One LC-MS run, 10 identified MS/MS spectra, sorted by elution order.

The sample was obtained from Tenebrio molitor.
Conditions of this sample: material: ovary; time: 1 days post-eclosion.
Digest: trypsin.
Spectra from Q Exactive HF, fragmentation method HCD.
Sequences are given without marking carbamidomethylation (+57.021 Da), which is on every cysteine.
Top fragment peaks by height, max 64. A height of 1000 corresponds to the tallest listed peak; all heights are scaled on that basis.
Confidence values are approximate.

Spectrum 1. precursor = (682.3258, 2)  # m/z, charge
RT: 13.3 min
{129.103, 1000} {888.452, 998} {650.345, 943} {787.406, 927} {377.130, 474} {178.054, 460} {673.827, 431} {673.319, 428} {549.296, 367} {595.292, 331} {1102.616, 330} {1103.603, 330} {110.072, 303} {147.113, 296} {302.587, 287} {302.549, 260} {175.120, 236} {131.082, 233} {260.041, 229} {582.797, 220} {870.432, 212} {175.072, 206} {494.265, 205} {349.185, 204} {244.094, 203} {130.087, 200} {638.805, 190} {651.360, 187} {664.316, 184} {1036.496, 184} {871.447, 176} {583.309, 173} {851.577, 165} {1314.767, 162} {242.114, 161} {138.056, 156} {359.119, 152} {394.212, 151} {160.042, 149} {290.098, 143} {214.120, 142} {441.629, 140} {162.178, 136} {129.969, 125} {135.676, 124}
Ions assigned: {"y1 +R": 175.12, "y3 +SS": 349.19, "y5 +SI": 549.30, "y6 +T": 650.35, "y7 +H": 787.41, "y7 2+": 394.21, "y8 +T": 888.45, "y9 2+ +V": 494.27, "y11 2+ +SD": 595.29, "y12 2+ +S": 638.81, "b2 +SS": 175.07, "b4 +SD": 377.13, "y8-H2O": 870.43, "b3-H2O": 244.09, "b4-H2O": 359.12, "parent-H2O 2+": 673.32, "internal SSD": 290.10, "Imm-H": 110.07, "parent-H2O 2+ 13C": 673.83}
Hits: {"SSSDVTHTSISSR": 0.99}

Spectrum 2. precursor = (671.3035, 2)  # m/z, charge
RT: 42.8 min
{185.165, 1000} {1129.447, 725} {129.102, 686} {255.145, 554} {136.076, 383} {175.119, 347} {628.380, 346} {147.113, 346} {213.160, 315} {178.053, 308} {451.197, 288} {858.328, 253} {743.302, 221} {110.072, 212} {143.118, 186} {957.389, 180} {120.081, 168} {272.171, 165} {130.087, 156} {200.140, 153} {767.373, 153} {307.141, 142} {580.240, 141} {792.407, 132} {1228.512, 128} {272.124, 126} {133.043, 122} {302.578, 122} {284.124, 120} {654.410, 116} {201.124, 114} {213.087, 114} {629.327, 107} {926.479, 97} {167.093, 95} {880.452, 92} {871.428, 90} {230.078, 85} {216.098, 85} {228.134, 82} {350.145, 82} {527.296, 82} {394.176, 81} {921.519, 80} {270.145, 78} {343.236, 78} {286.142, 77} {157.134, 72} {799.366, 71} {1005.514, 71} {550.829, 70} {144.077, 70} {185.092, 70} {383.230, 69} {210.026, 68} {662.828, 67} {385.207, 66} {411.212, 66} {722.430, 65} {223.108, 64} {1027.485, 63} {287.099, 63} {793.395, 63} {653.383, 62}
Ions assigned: {"y1 +K": 147.11, "y3 +CS": 394.18, "y4 +G": 451.20, "y5 +E": 580.24, "y6 +Y": 743.30, "y7 +D": 858.33, "y10 +GDV": 1129.45, "y11 +V": 1228.51, "b2 +IV": 213.16, "b4 +GD": 385.21, "y1-H2O": 129.10, "y1-NH3": 130.09, "a2": 185.17, "internal VGD": 272.12, "Imm-C(cam)": 133.04, "Imm-Y": 136.08}
Hits: {"IVGDVDYEGCSK": 0.99}

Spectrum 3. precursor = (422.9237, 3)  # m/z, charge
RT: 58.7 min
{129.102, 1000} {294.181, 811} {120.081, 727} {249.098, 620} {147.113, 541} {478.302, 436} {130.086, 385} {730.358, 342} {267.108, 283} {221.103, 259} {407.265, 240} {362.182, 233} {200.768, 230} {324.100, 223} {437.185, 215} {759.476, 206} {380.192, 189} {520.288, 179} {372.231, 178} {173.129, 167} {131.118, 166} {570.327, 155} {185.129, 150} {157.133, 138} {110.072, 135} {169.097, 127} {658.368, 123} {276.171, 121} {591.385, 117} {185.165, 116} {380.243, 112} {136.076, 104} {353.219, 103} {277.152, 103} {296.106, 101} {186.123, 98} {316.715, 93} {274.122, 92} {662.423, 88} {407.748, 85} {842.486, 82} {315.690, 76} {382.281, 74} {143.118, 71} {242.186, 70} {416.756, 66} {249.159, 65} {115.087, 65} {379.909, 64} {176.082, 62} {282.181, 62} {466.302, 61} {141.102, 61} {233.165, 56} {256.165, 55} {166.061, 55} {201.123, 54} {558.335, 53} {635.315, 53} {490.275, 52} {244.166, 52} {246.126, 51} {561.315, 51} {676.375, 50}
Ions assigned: {"y1 +K": 147.11, "y2 +F": 294.18, "y3 +L": 407.27, "y4 +A": 478.30, "y5 +I": 591.39, "y6 +A": 662.42, "y7 +P": 759.48, "y7 2+": 380.24, "y10 3+ +HLK": 379.91, "b2 +EH": 267.11, "b3 +L": 380.19, "b6 +KPA": 676.38, "y1-H2O": 129.10, "y1-NH3": 130.09, "y2-H2O": 276.17, "y2-NH3": 277.15, "b2-H2O": 249.10, "b3-H2O": 362.18, "b4-H2O": 490.28, "b6-H2O": 658.37, "b8-H2O": 842.49, "internal PA-CO": 141.10, "internal AI-CO": 157.13, "internal PA": 169.10, "internal AI": 185.13, "internal LK": 242.19, "internal AIA": 256.17, "internal PAI": 282.18, "internal PAIA": 353.22, "internal PAIAL": 466.30, "Imm-H": 110.07, "Imm-F": 120.08}
Hits: {"EHLKPAIALFK": 0.99}

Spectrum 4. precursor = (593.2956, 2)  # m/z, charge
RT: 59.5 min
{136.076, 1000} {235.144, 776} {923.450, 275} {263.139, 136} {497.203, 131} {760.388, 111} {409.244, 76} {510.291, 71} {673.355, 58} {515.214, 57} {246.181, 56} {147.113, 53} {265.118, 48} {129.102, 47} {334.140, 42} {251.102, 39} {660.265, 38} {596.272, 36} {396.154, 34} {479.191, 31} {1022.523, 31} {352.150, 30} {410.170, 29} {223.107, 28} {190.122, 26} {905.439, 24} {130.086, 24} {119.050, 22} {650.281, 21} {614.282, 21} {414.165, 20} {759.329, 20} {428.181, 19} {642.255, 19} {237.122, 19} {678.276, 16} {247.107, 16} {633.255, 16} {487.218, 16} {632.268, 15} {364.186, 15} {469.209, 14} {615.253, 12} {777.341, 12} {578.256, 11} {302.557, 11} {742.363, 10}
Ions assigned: {"y1 +K": 147.11, "y2 +V": 246.18, "y3 +Y": 409.24, "y4 +T": 510.29, "y5 +Y": 673.36, "y6 +S": 760.39, "y7 +Y": 923.45, "y8 +V": 1022.52, "b2 +YV": 263.14, "b6": 777.34, "y1-H2O": 129.10, "y1-NH3": 130.09, "y7-H2O": 905.44, "b6-H2O": 759.33, "a2": 235.14, "internal YS-CO": 223.11, "internal YT-CO": 237.12, "internal YT-H2O": 247.11, "internal YS": 251.10, "internal YT": 265.12, "internal SYT-H2O": 334.14, "internal SYT": 352.15, "internal TYV": 364.19, "internal YSY-H2O": 396.15, "internal YTY-H2O": 410.17, "internal YSY": 414.17, "internal YTY": 428.18, "internal YSYT": 515.21, "Imm-Y": 136.08}
Hits: {"YVYSYTYVK": 0.99}

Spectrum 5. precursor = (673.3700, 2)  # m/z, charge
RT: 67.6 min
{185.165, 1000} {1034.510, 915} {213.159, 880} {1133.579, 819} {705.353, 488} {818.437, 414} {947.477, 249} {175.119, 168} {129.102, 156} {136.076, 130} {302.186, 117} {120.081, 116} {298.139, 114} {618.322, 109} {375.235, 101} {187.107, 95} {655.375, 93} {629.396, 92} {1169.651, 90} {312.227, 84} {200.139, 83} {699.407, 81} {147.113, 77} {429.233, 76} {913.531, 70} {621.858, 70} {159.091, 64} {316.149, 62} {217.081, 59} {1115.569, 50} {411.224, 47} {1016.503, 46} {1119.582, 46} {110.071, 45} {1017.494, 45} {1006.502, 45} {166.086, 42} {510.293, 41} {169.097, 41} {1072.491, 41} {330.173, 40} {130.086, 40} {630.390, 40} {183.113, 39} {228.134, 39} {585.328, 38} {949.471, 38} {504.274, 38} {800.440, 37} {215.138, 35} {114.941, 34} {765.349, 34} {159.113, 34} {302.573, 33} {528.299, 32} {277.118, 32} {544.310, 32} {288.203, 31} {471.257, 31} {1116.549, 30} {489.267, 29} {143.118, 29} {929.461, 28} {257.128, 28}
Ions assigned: {"y1 +R": 175.12, "y2 +L": 288.20, "y3 +S": 375.24, "y4 +E": 504.27, "y5 +N": 618.32, "y6 +S": 705.35, "y7 +I": 818.44, "y8 +E": 947.48, "y9 +S": 1034.51, "y10 +V": 1133.58, "b2 +VI": 213.16, "b3 +V": 312.23, "b5 +SE": 528.30, "y8-H2O": 929.46, "y9-H2O": 1016.50, "y10-H2O": 1115.57, "y10-NH3": 1116.55, "b5-H2O": 510.29, "a2": 185.17, "internal VS-CO": 159.11, "internal VS-H2O": 169.10, "internal VS": 187.11, "internal SE": 217.08, "internal VSE-H2O": 298.14, "internal VSE": 316.15, "internal IVSE": 429.23}
Hits: {"VIVSEISNESLR": 0.99}

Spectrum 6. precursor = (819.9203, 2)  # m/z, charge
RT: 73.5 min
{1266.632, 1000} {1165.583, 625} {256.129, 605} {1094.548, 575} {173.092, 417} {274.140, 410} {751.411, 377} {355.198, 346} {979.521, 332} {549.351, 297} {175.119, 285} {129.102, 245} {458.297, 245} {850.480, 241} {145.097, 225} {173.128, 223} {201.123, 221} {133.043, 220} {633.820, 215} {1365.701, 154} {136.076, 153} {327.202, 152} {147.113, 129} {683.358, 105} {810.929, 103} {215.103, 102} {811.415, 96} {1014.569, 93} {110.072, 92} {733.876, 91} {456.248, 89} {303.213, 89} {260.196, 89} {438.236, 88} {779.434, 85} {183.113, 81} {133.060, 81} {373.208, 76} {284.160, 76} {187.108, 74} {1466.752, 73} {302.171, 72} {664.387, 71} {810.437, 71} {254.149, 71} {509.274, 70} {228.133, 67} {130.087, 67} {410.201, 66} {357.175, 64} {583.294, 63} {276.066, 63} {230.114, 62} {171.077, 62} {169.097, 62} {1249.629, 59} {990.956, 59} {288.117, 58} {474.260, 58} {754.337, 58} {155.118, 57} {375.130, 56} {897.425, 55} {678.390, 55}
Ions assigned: {"y1 +R": 175.12, "y2 +K": 303.21, "y4 +FV": 549.35, "y6 +SD": 751.41, "y7 +V": 850.48, "y8 +E": 979.52, "y9 +D": 1094.55, "y10 +A": 1165.58, "y10 2+": 583.29, "y11 +T": 1266.63, "y11 2+": 633.82, "y12 +V": 1365.70, "y12 2+": 683.36, "y13 +T": 1466.75, "y13 2+": 733.88, "b2 +TA": 173.09, "b3 +T": 274.14, "b4 +V": 373.21, "b5 +T": 474.26, "b3-H2O": 256.13, "b4-H2O": 355.20, "b5-H2O": 456.25, "a2": 145.10, "parent-NH3 2+": 811.42, "internal VS-H2O": 169.10, "internal TV-CO": 173.13, "internal TV-H2O": 183.11, "internal VS": 187.11, "internal TV": 201.12, "internal TVT-H2O": 284.16, "internal TAD": 288.12, "internal TVT": 302.17}
Hits: {"TATVTADEVSDFVKR": 0.99}

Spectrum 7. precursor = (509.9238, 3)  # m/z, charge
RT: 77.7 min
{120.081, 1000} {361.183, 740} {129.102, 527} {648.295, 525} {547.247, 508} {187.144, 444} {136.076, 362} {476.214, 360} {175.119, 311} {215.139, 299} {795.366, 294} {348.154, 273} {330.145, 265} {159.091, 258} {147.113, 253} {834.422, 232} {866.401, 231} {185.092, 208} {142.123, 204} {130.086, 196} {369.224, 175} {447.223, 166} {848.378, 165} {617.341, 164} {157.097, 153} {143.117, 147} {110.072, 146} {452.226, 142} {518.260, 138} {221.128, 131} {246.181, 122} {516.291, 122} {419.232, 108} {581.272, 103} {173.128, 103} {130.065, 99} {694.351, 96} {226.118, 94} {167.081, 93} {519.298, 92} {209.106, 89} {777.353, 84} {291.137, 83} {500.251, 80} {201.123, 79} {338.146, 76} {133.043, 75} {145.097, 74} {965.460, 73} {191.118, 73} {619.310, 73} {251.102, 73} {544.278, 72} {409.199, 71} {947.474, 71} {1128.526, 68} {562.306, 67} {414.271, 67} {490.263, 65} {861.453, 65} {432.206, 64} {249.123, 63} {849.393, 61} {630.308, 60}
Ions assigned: {"y1 +K": 147.11, "y2 +V": 246.18, "y4 +CI": 519.30, "y6 +WE": 834.42, "b4": 452.23, "b5 +E": 581.27, "b5 2+": 291.14, "b6 +L": 694.35, "y1-H2O": 129.10, "y1-NH3": 130.09, "y6-NH3 2+": 409.20, "b2-H2O": 226.12, "b7-NH3 2+": 432.21, "Imm-H": 110.07, "Imm-C(cam)": 133.04, "Imm-W": 159.09}
Hits: {"DKAHELWECIVK": 0.99}

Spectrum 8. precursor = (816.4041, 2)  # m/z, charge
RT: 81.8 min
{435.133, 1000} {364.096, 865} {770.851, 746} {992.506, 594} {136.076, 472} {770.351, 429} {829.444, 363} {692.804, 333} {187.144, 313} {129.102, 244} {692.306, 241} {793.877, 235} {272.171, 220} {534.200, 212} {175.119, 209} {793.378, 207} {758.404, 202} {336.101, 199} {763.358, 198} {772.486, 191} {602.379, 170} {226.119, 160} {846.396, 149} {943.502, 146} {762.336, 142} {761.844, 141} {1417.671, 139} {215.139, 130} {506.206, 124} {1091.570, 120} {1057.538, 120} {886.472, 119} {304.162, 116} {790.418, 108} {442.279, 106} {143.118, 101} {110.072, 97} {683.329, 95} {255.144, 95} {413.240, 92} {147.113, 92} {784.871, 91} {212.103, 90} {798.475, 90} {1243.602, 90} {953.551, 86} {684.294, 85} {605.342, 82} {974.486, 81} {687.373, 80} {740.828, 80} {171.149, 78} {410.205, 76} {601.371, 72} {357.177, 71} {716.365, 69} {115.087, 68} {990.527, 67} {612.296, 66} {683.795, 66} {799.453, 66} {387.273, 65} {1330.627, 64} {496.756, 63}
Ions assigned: {"y1 +R": 175.12, "y3 +IV": 387.27, "y7": 886.47, "y8 +G": 943.50, "y9 +N": 1057.54, "y11 +GE": 1243.60, "y12 +S": 1330.63, "y13 +S": 1417.67, "b2 +TI": 215.14, "a2": 187.14}
Hits: {"TISSGENGPTWDIVR": 0.90}

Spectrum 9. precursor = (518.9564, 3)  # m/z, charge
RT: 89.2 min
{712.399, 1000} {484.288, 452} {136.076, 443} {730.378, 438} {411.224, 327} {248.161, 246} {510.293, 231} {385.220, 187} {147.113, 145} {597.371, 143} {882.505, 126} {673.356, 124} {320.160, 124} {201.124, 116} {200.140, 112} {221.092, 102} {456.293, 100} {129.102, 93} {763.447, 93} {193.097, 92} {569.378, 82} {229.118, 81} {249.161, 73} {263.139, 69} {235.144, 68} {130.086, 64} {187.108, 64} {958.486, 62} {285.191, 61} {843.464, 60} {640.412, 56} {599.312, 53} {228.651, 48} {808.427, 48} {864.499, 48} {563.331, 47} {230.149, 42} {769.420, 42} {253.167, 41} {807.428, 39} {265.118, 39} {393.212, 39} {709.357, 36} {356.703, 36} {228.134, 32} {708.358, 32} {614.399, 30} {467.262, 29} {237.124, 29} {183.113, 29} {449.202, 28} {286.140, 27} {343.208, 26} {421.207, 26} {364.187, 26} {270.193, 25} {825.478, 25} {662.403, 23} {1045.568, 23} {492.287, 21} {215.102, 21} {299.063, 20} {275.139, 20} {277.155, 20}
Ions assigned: {"y1 +K": 147.11, "y2 +T": 248.16, "y3 +Y": 411.22, "y4 +V": 510.29, "y5 +Y": 673.36, "y6 +G": 730.38, "y7 +L": 843.46, "y8 +D": 958.49, "b2 +IR": 270.19, "b3 +D": 385.22, "b4 +V": 484.29, "b5 +I": 597.37, "b6 +D": 712.40, "b6 2+": 356.70, "b7 +L": 825.48, "b8 +G": 882.51, "b9 +Y": 1045.57, "y1-H2O": 129.10, "y1-NH3": 130.09, "y2-H2O": 230.15, "y3-H2O": 393.21, "y4-H2O": 492.29, "b2-NH3": 253.17, "b4-NH3": 467.26, "b8-H2O": 864.50, "a4": 456.29, "a5": 569.38, "internal DV-CO": 187.11, "internal GY-CO": 193.10, "internal ID-CO": 201.12, "internal DV": 215.10, "internal GY": 221.09, "internal ID": 229.12, "internal YV-CO": 235.14, "internal YT-CO": 237.12, "internal YV": 263.14, "internal YT": 265.12, "internal DLG": 286.14, "internal GYV": 320.16, "internal VYT": 364.19, "internal DLGY": 449.20, "Imm-Y": 136.08}
Hits: {"IRDVIDLGYVYTK": 0.99}

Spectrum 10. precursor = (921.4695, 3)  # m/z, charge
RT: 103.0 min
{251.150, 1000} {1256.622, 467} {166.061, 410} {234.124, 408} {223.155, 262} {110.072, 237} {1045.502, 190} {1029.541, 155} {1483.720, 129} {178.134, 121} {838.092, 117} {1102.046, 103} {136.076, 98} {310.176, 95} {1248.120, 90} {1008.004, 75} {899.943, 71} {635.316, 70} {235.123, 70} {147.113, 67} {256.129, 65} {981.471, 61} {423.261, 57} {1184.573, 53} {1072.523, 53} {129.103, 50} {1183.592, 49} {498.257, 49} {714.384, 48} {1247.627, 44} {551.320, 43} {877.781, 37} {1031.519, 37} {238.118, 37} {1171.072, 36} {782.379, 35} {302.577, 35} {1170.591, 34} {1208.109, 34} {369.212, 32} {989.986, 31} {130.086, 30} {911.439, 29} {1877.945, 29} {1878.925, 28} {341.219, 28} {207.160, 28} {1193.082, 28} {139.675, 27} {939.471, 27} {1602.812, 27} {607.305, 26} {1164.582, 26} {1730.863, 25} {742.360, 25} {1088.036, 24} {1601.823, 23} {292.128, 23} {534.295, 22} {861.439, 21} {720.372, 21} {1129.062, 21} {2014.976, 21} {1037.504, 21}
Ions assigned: {"y1 +K": 147.11, "y2 +Y": 310.18, "y3 +L": 423.26, "y4 +Q": 551.32, "y5 +Y": 714.38, "y6 +F": 861.44, "y8 +PA": 1029.54, "y13": 1601.82, "y14 +E": 1730.86, "y15 +F": 1877.95, "y15 2+": 939.47, "y16 +H": 2014.98, "y16 2+": 1008.00, "y17 2+ +E": 1072.52, "y18 2+ +L": 1129.06, "y19 2+ +A": 1164.58, "y20 2+ +S": 1208.11, "y21 2+ +P": 1256.62, "y21 3+": 838.09, "b2 +LH": 251.15, "b20 2+": 1170.59, "y1-H2O": 129.10, "y1-NH3": 130.09, "y4-NH3": 534.30, "y21-H2O 2+": 1247.63, "y21-NH3 2+": 1248.12, "a2": 223.16, "internal PSA-H2O": 238.12, "internal PSA": 256.13, "internal YQ": 292.13, "internal PSAL": 369.21, "internal PSALE": 498.26, "internal PSALEH": 635.32, "internal PAFYQL": 720.37, "Imm-H": 110.07, "Imm-Y": 136.08, "y13 13C": 1602.81}
Hits: {"LHPSALEHFETSLRDPAFYQLYK": 0.99}